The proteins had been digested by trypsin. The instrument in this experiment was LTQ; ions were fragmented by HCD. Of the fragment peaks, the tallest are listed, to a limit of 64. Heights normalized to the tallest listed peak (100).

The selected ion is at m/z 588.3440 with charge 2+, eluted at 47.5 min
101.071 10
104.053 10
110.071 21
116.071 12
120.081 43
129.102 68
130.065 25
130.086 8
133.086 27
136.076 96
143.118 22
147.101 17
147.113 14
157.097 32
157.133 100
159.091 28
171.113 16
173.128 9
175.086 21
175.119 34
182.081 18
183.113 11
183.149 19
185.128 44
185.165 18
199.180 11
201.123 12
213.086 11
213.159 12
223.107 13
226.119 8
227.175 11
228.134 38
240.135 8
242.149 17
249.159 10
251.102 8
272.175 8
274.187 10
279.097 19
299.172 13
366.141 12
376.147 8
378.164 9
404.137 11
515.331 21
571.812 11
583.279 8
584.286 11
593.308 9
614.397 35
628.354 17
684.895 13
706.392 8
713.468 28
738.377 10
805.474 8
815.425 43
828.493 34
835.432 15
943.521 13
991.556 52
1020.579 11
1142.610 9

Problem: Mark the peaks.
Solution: 101.07 [immonium Q] | 136.08 [immonium Y] | 157.13 [a2] | 175.12 [y1] | 185.13 [b2] | 274.19 [y2] | 378.16 [internal YDV] | 515.33 [y4] | 614.40 [y5] | 713.47 [y6] | 828.49 [y7] | 991.56 [y8]

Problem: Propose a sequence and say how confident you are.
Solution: AIYDVVQLVR, probability 99%

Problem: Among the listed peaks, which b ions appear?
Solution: b2.